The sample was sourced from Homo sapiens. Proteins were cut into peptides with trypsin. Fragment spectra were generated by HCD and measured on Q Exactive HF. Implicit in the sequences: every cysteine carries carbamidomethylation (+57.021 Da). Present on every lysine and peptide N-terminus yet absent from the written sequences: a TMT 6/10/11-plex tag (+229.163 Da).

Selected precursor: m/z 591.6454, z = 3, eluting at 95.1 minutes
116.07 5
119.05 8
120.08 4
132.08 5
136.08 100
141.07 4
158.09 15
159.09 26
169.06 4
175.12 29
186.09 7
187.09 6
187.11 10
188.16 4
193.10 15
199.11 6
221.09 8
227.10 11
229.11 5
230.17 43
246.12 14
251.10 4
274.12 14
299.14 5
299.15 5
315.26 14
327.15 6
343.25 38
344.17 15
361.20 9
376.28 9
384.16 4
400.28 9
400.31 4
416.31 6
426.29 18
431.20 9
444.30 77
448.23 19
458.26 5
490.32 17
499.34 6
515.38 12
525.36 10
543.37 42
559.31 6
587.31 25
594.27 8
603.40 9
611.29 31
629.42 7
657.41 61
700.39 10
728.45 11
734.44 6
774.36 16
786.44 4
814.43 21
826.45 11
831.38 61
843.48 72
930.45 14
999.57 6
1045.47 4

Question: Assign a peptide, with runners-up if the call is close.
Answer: LTVNADVGYYSWR
Estimated confidence: confident

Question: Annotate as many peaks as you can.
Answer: 136.08: immonium Y, 158.09: y1-NH3, 159.09: immonium W, 175.12: y1, 186.09: internal NA, 193.10: internal GY-CO, 221.09: internal GY, 230.17: tag ion, 246.12: internal SW-CO, 251.10: internal YS, 274.12: internal SW, 315.26: a1, 343.25: b1, 344.17: y2-NH3, 361.20: y2, 384.16: internal GYY, 416.31: a2, 426.29: b2-H2O, 431.20: y3-NH3, 444.30: b2, 448.23: y3, 515.38: a3, 525.36: b3-H2O, 543.37: b3, 594.27: y4-NH3, 611.29: y4, 629.42: a4, 657.41: b4, 728.45: b5, 774.36: y5, 826.45: b6-NH3, 831.38: y6, 843.48: b6, 930.45: y7, 999.57: b8, 1045.47: y8

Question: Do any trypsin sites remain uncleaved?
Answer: Zero.

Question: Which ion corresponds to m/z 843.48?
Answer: The peak at m/z 843.48 is assigned to b6, which represents the first 6 residues (LTVNAD), charge 1+.

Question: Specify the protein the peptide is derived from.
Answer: START domain-containing protein 10 (STARD10, Q9Y365), residues 108 to 120.

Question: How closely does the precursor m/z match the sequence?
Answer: A theoretical m/z of 591.6438 puts the error at +2.7 ppm.